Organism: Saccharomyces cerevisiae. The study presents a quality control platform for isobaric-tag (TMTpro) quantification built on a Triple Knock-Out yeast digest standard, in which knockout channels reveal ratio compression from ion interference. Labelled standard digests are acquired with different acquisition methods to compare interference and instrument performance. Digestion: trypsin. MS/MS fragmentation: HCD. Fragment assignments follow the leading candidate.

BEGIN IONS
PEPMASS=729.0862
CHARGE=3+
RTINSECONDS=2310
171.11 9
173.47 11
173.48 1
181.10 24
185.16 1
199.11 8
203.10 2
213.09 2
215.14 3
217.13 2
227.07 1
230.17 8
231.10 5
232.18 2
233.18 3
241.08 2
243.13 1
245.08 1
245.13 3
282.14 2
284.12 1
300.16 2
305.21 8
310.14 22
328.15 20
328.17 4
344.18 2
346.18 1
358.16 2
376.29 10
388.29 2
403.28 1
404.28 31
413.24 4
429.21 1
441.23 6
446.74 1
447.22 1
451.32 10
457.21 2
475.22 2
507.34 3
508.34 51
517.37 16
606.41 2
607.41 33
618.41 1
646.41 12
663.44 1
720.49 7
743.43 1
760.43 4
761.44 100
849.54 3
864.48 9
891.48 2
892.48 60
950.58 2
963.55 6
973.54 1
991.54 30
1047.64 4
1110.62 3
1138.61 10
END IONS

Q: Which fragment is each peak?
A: 171.11 -> PT-CO internal | 181.10 -> PT-H2O internal | 199.11 -> PT internal | 203.10 -> TE-CO internal | 213.09 -> TE-H2O internal | 215.14 -> LE-CO internal | 217.13 -> FP-CO internal | 227.07 -> ED-H2O internal | 231.10 -> TE internal | 243.13 -> LE internal | 245.08 -> ED internal | 245.13 -> FP internal | 305.21 -> cleaved tag | 310.14 -> PTE-H2O internal | 328.15 -> PTE internal | 328.17 -> FPT-H2O internal | 344.18 -> TEI internal | 346.18 -> FPT internal | 358.16 -> LED internal | 376.29 -> a1 | 404.28 -> b1 | 441.23 -> PTEI internal | 451.32 -> y1 | 475.22 -> FPTE internal | 508.34 -> y2 | 517.37 -> b2 | 607.41 -> y3 | 618.41 -> a3 | 646.41 -> b3 | 720.49 -> y4 | 743.43 -> b4-H2O | 761.44 -> b4 | 849.54 -> y5 | 864.48 -> a5 | 892.48 -> b5 | 950.58 -> y6 | 963.55 -> a6 | 973.54 -> b6-H2O | 991.54 -> b6 | 1047.64 -> y7 | 1110.62 -> a7 | 1138.61 -> b7

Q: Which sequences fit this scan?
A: [+304.2054]-VLEDMVFPTEIVGK[+304.2054] [99%]